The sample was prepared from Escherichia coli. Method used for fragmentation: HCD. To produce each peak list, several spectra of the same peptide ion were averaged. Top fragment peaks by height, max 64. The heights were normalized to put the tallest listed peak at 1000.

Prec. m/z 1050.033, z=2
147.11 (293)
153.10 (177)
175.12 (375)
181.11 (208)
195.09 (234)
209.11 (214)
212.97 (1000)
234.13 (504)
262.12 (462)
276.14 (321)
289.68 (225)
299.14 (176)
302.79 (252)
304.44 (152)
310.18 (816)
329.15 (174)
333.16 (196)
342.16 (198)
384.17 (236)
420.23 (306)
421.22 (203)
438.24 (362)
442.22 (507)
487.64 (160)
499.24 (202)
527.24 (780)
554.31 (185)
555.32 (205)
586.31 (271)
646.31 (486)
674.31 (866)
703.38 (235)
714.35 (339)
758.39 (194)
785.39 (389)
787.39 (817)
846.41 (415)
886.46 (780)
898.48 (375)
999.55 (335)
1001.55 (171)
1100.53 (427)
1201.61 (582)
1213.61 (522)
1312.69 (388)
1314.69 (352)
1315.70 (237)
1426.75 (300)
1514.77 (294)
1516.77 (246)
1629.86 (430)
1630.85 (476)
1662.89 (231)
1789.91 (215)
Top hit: (+57.02)-GFAHGFLVLSDIAEFQYK
Estimated confidence: 65%
Could also be: GFAH(+57.02)GFLVLSDIAEFQYK [30%]
Positional isomers that this scan does not fully resolve.
Species: Escherichia coli
Fragment assignments (best match): 674.31 = b(6), 787.39 = b(7), 310.18 = y(2), 886.46 = b(8), 527.24 = b(5), 1201.61 = b(11), 1213.61 = y(10), 234.13 = a(2), 646.31 = a(6), 1630.85 = y(14) M+1, 262.12 = b(2), 1629.86 = y(14), 1100.53 = y(9), 785.39 = y(6), 1312.69 = y(11), 898.48 = y(7), 438.24 = y(3), 1314.69 = b(12), 714.35 = y(5), 999.55 = b(9), 276.14 = internal FQ, 420.23 = y(3)-H2O, 1514.77 = b(14), 147.11 = y(1), 1315.70 = b(12) M+1, 195.09 = internal HG, 1789.91 = b(16), 209.11 = internal AH, 181.11 = internal AH-CO, 421.22 = y(3)-NH3, 499.24 = a(5), 342.16 = internal HGF, 333.16 = b(3)